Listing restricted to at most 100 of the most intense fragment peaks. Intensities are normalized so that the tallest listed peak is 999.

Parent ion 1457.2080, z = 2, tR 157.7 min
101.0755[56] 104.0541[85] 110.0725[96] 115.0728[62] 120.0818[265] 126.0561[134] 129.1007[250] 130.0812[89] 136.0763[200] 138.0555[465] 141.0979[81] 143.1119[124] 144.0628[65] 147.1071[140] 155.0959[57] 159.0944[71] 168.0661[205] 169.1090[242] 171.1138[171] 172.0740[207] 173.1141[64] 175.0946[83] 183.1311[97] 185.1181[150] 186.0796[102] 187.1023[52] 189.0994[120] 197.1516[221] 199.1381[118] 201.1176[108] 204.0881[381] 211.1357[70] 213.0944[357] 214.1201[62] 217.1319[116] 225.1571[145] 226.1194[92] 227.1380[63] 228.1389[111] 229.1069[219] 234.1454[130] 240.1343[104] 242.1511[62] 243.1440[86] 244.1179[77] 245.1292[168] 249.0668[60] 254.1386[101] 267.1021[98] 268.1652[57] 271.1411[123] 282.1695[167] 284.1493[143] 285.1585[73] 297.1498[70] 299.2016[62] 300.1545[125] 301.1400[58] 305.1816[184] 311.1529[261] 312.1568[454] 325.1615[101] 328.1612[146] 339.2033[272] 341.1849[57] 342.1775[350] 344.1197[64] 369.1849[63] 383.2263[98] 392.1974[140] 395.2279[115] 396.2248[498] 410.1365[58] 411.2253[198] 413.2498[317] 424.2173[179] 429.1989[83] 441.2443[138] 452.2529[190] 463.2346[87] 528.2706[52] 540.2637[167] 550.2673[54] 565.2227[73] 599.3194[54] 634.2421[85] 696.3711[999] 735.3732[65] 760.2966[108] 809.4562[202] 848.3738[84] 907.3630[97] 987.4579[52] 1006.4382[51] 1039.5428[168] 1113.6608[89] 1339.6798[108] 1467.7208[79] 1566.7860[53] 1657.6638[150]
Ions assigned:
| m/z | ion |
|---|---|
| 120.0818 | Imm-F |
| 129.1007 | y1-H2O |
| 171.1138 | b2 |
| 234.1454 | y2 |
| 271.1411 | internal NGV |
| 285.1585 | b3 |
| 305.1816 | y3 |
| 312.1568 | internal VPD |
| 342.1775 | b4 |
| 392.1974 | internal PFF |
| 411.2253 | internal VPDV |
| 413.2498 | a5 |
| 424.2173 | b5-NH3 |
| 441.2443 | b5 |
| 452.2529 | y4 |
| 463.2346 | internal PFFA |
| 540.2637 | internal PDVVE |
| 550.2673 | internal PFFAS |
| 599.3194 | y5 |
| 696.3711 | y6 |
| 735.3732 | b8-NH3 |
| 809.4562 | y7 |
| 1039.5428 | y9 |
| 1339.6798 | y12 |
| 1467.7208 | y13 |
ID: GLNGVPDVVEC[+45.9877]AFVQSNVTELPFFASK (99%)
Calculated monoisotopic mass: 2912.4089 Da
Precursor mass error: -2.5 ppm
Explained intensity: 36%
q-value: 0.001
Order taken from the database: G1-L2, P6-V14, S16-V18, T19-E20, S26-K27

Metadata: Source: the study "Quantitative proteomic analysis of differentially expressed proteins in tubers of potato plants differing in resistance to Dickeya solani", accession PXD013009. Sample organism: Solanum tuberosum. The digesting enzyme was trypsin. For these measurements the instrument was Q Exactive.